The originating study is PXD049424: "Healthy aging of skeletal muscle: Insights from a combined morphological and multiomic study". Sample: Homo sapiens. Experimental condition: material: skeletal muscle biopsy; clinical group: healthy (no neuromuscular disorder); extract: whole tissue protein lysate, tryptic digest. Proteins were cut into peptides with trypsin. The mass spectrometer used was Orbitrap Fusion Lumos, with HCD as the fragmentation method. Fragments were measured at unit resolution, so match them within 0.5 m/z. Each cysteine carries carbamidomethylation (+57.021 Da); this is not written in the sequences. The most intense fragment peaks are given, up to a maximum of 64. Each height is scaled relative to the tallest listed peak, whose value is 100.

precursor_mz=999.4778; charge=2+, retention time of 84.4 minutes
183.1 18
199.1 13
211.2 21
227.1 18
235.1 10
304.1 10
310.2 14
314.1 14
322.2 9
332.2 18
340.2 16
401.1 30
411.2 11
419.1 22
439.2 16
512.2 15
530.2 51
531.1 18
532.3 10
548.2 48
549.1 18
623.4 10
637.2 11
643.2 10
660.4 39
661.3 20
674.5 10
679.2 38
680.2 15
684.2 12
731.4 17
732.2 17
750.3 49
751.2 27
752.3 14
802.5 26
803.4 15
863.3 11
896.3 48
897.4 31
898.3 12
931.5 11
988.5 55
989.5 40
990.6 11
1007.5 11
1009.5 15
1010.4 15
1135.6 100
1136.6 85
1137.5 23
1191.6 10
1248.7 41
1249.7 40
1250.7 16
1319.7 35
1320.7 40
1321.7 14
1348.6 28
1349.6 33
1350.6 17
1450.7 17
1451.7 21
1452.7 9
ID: (ac)-SSDSEMAIFGEAAPFLRK
Estimated confidence: 90%
Modified residues: acetylation on the N-terminus
Elemental formula: C88H136N22O29S
Calculated mass: 1996.9564 Da
Precursor error: -7.7 ppm
Bond coverage: 11 of 17
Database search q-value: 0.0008
Interpreted peaks:
- b2-H2O, 199.1
- a3, 304.1
- b3-H2O, 314.1
- b3, 332.2
- b4-H2O, 401.1
- b4, 419.1
- b5-H2O, 530.2
- b5-H2O 13C, 531.1
- b5, 548.2
- b5 13C, 549.1
- y5, 660.4
- y5 13C, 661.3
- b6, 679.2
- b6 13C, 680.2
- y6, 731.4
- b7-H2O, 732.2
- b7, 750.3
- b7 13C, 751.2
- y7, 802.5
- y7 13C, 803.4
- b8, 863.3
- y8, 931.5
- y9, 988.5
- y9 13C, 989.5
- b9, 1010.4
- y10, 1135.6
- y10 13C, 1136.6
- y11, 1248.7
- y11 13C, 1249.7
- y12, 1319.7
- y13, 1450.7